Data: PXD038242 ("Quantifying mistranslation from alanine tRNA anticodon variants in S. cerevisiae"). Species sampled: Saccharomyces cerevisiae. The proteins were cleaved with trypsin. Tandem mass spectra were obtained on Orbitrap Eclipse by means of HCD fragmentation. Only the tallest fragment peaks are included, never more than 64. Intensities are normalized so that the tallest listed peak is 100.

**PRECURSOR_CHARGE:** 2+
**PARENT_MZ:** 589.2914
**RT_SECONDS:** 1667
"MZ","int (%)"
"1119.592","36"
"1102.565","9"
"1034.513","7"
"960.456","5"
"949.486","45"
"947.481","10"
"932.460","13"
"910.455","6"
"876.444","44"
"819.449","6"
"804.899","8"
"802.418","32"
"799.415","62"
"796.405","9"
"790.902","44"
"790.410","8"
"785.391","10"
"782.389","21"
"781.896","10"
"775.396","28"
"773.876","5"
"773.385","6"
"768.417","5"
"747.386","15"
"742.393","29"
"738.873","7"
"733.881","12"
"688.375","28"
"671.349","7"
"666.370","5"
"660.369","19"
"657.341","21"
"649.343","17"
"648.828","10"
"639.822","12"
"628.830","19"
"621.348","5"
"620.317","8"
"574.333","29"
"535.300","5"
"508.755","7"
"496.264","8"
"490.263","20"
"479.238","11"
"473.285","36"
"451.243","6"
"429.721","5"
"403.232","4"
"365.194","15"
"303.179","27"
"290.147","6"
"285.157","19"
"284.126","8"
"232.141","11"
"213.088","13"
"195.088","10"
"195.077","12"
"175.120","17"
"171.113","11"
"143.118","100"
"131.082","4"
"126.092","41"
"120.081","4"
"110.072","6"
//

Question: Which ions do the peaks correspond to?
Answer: immonium K(ac)-17 (126.092); immonium K(ac) (143.118); y1 (175.120); b2-18 (213.088); b3-18 (284.126); y2 (290.147); y3 (403.232); y7-18^2 (429.721); y4 (490.263); y9-18^2 (508.755); y5 (660.369); y6 (775.396); y7 (876.444); y8 (947.481); y9 (1034.513)

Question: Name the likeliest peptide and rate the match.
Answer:
1. [Acetyl]-TSATDK[Acetyl]SIDR	99%

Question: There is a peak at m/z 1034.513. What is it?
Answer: At m/z 1034.513: y9, corresponding to the last 9 residues (SATDKSIDR), charge 1+.